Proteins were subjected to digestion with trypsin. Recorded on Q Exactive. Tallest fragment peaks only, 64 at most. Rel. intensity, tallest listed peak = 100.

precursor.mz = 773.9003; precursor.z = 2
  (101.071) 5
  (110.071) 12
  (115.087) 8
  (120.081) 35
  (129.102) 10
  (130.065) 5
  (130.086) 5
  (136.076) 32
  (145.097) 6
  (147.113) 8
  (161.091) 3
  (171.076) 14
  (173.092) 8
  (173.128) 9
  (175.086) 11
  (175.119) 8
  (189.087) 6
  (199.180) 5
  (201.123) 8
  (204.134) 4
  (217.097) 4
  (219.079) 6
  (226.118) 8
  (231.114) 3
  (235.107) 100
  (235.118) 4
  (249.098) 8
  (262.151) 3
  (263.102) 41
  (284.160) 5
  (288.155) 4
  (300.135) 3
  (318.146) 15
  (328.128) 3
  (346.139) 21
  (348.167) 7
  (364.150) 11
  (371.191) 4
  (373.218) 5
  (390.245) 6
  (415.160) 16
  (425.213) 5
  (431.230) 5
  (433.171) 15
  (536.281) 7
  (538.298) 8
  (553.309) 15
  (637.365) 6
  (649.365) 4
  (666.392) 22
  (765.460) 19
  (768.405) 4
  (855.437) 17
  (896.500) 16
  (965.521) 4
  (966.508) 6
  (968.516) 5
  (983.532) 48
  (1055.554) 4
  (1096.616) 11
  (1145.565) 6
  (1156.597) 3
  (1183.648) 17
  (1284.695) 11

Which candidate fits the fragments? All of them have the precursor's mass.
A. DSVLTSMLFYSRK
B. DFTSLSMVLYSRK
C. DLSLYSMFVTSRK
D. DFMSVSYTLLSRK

Candidate B: DFTSLSMVLYSRK. Matched b and y fragment ions: 3 for A, 12 for B, 2 for C and 4 for D.

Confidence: 0.99
Assignments: y1 (147.113) | y3 (390.245) | y4 (553.309) | y5 (666.392) | y6 (765.460) | y7 (896.500) | y8 (983.532) | y9 (1096.616) | y10 (1183.648) | y11 (1284.695) | b2 (263.102) | b3 (364.150) | y1-H2O (129.102) | y1-NH3 (130.086) | y3-NH3 (373.218) | y4-NH3 (536.281) | y5-NH3 (649.365) | y8-H2O (965.521) | y8-NH3 (966.508) | b3-H2O (346.139) | b4-H2O (433.171) | a2 (235.107) | internal TS-CO (161.091) | internal TS-H2O (171.076) | internal SL-CO (173.128) | internal TS (189.087) | internal SL (201.123) | internal SM (219.079) | internal MV (231.114) | internal SLS (288.155) | internal SMV-H2O (300.135) | internal SMV (318.146) | internal LSMV (431.230) | immonium F (120.081) | immonium Y (136.076)